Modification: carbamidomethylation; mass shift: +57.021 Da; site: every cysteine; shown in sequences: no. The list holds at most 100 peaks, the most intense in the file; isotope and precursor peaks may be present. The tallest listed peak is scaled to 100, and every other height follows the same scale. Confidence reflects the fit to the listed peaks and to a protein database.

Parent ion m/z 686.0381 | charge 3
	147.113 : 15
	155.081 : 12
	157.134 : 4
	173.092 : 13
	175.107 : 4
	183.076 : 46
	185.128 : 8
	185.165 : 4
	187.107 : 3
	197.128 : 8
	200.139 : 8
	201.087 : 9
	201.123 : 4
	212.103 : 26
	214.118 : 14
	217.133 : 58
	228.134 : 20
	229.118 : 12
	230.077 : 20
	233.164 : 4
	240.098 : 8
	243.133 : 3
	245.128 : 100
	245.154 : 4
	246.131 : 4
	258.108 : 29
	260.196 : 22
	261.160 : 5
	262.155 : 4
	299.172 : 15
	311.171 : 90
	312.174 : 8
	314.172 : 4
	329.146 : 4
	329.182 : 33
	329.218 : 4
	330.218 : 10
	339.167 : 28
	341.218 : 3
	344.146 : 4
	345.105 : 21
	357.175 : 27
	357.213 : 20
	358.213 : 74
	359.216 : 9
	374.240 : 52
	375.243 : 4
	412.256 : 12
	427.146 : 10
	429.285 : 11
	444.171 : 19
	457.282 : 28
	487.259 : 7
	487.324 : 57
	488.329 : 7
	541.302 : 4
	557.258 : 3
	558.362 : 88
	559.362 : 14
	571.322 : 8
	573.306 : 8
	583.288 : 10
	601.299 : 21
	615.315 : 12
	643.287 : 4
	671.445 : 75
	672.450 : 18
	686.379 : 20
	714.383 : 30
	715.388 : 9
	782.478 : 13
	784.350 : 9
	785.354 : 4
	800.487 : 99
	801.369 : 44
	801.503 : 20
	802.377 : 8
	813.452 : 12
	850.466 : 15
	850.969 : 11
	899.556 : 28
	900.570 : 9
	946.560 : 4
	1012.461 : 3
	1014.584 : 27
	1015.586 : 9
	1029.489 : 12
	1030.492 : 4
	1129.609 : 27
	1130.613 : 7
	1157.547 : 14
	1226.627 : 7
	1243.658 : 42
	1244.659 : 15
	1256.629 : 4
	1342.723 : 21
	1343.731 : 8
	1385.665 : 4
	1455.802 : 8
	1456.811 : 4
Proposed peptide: EAGVPFIVNDDVELALNLK, confident
PTMs: none | Elemental formula: C93H150N22O30 | Share of listed intensity explained: 81% | Bonds covered: 16 of 18 | Species: Bacillus subtilis | Residues whose order the peaks leave open: E1-A2, P5-F6
Assignments: 147.113 y1+, 157.134 LA-CO internal, 173.092 a2+, 183.076 b2-H2O+, 185.128 LA internal, 197.128 VP internal, 200.139 LN-CO internal, 201.087 b2+, 201.123 VE-CO internal, 214.118 VN internal, 217.133 PF-CO internal, 228.134 LN internal, 229.118 VE internal, 230.077 ND internal, 233.164 FI-CO internal, 240.098 b3-H2O+, 243.133 EL internal, 245.128 PF internal, 246.131 PF internal iso1, 258.108 b3+, 260.196 y2+, 261.160 FI internal, 299.172 ALN internal, 314.172 ELA internal, 329.146 VND internal, 329.182 a4+, 339.167 b4-H2O+, 341.218 LNL internal, 344.146 DVE internal, 345.105 NDD internal, 357.175 b4+, 357.213 y3-NH3+, 358.213 PFI internal, 359.216 PFI internal iso1, 374.240 y3+, 375.243 y3+ iso1, 412.256 LALN internal, 444.171 VNDD internal, 457.282 VPFI internal, 487.324 y4+, 488.329 y4+ iso1, 558.362 y5+, 559.362 y5+ iso1, 571.322 PFIVN internal, 573.306 a6+, 583.288 b6-H2O+, 601.299 b6+, 671.445 y6+, 672.450 y6+ iso1, 714.383 b7+, 715.388 b7+ iso1, 782.478 y7-H2O+, 800.487 y7+, 813.452 b8+, 850.466 y15++, 850.969 y15++ iso1, 899.556 y8+, 1014.584 y9+, 1015.586 y9+ iso1, 1129.609 y10+, 1130.613 y10+ iso1, 1157.547 b11+, 1226.627 y11-NH3+, 1243.658 y11+, 1244.659 y11+ iso1, 1342.723 y12+, 1343.731 y12+ iso1, 1385.665 b13+, 1455.802 y13+, 1456.811 y13+ iso1

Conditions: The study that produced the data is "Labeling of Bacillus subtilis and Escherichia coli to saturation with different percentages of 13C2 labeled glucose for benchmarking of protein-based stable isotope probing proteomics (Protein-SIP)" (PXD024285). Species listed for the study: Escherichia coli and Bacillus subtilis subsp. subtilis 6051-HGW. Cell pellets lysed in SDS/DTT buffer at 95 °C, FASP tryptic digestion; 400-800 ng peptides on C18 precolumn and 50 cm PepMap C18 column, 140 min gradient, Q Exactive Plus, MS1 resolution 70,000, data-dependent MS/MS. Sample details: strain: ATCC 6051; material: cells; medium: Bacillus minimal medium with glucose; treatment: glucose-2-13C labeling; dose: 0% 13C2 glucose (natural abundance). Proteins were digested with trypsin. How were the spectra acquired? On Q Exactive Plus, using HCD.